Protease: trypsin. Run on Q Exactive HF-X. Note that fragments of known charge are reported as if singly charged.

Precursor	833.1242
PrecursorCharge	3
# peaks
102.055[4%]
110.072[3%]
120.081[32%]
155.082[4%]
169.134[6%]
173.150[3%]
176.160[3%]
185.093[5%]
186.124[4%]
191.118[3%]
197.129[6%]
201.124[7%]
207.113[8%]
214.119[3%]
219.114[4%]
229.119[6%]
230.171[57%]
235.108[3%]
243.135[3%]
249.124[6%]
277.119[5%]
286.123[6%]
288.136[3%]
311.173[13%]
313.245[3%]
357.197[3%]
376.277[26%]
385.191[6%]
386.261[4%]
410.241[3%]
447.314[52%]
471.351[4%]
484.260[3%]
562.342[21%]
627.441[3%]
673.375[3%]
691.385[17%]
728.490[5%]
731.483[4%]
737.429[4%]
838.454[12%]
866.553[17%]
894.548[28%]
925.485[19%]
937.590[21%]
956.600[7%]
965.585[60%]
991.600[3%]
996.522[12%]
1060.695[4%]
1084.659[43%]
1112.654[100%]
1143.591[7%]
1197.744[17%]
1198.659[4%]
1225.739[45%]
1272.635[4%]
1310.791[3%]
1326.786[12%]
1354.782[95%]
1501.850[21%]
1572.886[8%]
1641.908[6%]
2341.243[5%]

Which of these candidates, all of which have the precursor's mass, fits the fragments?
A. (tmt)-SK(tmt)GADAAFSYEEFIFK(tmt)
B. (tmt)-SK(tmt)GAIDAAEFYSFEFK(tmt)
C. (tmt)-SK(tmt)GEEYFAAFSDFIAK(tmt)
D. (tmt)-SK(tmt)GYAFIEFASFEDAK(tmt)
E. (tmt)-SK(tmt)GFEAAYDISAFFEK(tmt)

D ((tmt)-SK(tmt)GYAFIEFASFEDAK(tmt)). Ion matches (b and y): 2 for A, 2 for B, 6 for C, 17 for D and 2 for E.

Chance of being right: 0.99
Ions assigned: 376.277: y(1), 447.314: y(2), 562.342: y(3), 691.385: y(4), 838.454: y(5), 925.485: y(6), 996.522: y(7), 1143.591: y(8), 1272.635: y(9), 731.483: b(3), 894.548: b(4), 965.585: b(5), 1112.654: b(6), 1225.739: b(7), 1354.782: b(8), 1501.850: b(9), 1572.886: b(10), 673.375: y(4)-H2O, 1641.908: b(11)-H2O, 866.553: a(4), 937.590: a(5), 1084.659: a(6), 1197.744: a(7), 1326.786: a(8), 191.118: internal AF-CO, 207.113: internal YA-CO, 219.114: internal AF, 235.108: internal YA, 243.135: internal IE, 249.124: internal EF-CO, 277.119: internal EF, 102.055: immonium E, 120.081: immonium F, 230.171: intact tag